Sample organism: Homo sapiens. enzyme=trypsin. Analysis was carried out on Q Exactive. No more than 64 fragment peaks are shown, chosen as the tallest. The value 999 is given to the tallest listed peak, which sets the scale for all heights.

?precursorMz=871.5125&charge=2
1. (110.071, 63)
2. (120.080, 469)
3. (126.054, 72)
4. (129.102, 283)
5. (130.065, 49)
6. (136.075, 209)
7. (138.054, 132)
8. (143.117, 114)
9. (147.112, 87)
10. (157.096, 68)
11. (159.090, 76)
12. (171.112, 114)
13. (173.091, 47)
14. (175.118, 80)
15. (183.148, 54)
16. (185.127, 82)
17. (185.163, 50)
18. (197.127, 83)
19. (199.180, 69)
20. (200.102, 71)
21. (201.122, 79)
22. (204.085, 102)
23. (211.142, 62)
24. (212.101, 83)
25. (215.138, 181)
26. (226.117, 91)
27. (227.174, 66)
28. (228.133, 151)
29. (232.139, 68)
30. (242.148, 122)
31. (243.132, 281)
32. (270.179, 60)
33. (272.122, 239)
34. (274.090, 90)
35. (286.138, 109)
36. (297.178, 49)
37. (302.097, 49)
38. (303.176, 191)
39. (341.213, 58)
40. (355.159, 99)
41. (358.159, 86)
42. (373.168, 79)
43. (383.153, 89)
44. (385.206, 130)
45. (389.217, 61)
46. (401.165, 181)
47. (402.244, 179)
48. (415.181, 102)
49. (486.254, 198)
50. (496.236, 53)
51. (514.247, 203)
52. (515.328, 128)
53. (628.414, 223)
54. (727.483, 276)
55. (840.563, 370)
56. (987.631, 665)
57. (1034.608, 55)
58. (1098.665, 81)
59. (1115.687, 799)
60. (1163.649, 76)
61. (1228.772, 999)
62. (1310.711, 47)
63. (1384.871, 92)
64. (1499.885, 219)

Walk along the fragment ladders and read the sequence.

The precursor sits at m/z 871.5125 with charge 2+, so the neutral mass is 1741.010 Da.

The y ions, taken from the C-terminus, build up from water plus a proton (19.018):
y1 175.118: +156.100 = R
y2 232.139: +57.021 = G
y3 303.176: +71.037 = A
y4 402.244: +99.068 = V
y5 515.328: +113.084 = L/I
y6 628.414: +113.086 = L/I
y7 727.483: +99.069 = V
y8 840.563: +113.080 = L/I
y9 987.631: +147.068 = F
y10 1115.687: +128.056 = Q
y11 1228.772: +113.085 = L/I
y? 1384.871: +156.099 = a gap that fits R, or G + V (order open)
y? 1499.885: +115.014 = D
Spacing between the final y ion and MH+: 242.13 = a gap that fits E + L/I, or K + N (order open)

b series, N-terminal residue first, counted from a proton (1.007):
b2 243.132: +242.125 = a gap that fits E + L/I, or K + N (order open)
b3 358.159: +115.027 = D
b4 415.181: +57.022 = G
b5 514.247: +99.066 = V

Putting the steps together: <gap 242.125>DGVLQFLVLLVAGR. This is not a full sequence. Mass does not tell L from I, so L stands for either.

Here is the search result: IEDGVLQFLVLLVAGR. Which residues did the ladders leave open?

The gap of 242.125 is IE, calculated 242.127.
Total: 1741.014 Da calculated, 1741.010 Da from the precursor.

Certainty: secure, 99%
Peaks accounted for: imm(F) (120.08) | int GV-CO (129.10) | int VA-CO (143.12) | int GV (157.10) | int VA (171.11) | y1 (175.12) | int LL-CO (199.18) | a2 (215.14) | int LL (227.17) | int VAG (228.13) | y2 (232.14) | int LQ (242.15) | b2 (243.13) | int GVL (270.18) | int DGV (272.12) | int EDG (302.10) | y3 (303.18) | b3 (358.16) | int DGVL (385.21) | int LQF (389.22) | int EDGV (401.17) | y4 (402.24) | b4 (415.18) | a5 (486.25) | b5-H2O (496.24) | b5 (514.25) | y5 (515.33) | y6 (628.41) | y7 (727.48) | y8 (840.56) | y9 (987.63) | y10-NH3 (1098.67) | y10 (1115.69) | y11 (1228.77) | y13 (1384.87) | y14 (1499.89)